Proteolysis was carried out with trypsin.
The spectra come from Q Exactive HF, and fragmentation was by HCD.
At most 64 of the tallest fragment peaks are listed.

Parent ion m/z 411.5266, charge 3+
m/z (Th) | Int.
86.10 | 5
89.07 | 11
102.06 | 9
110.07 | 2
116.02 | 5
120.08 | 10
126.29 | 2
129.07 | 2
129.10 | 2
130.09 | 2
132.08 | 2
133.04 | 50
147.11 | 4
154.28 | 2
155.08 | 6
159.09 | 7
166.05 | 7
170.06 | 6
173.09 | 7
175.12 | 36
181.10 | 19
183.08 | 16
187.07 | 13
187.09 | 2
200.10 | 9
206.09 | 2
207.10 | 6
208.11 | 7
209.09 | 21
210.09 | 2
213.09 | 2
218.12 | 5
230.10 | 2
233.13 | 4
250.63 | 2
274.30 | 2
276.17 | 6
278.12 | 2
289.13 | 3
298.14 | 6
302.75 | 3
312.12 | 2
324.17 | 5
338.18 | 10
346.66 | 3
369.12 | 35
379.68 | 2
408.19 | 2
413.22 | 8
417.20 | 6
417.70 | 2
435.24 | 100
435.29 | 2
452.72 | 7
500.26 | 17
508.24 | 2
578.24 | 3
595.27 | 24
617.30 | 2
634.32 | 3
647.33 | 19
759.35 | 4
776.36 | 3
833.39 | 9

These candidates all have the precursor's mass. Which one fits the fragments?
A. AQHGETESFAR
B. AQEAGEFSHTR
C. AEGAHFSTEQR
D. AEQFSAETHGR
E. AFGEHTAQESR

Option B, AQEAGEFSHTR. Tally of matched b and y ions: 2 for A, 12 for B, 2 for C, 2 for D and 1 for E.

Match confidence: 99%
Peak assignments: y1 = 175.12 | y2 = 276.17 | y3 = 413.22 | y4 = 500.26 | y4^2+ = 250.63 | y5 = 647.33 | y5^2+ = 324.17 | y6 = 776.36 | y7 = 833.39 | y7^2+ = 417.20 | y8^2+ = 452.72 | b2 = 200.10 | y6-NH3 = 759.35 | y6-H2O^2+ = 379.68 | y7-H2O^2+ = 408.19 | y9-H2O^2+ = 508.24 | b2-NH3 = 183.08 | b3-NH3 = 312.12 | imm(E) = 102.06 | imm(H) = 110.07 | imm(F) = 120.08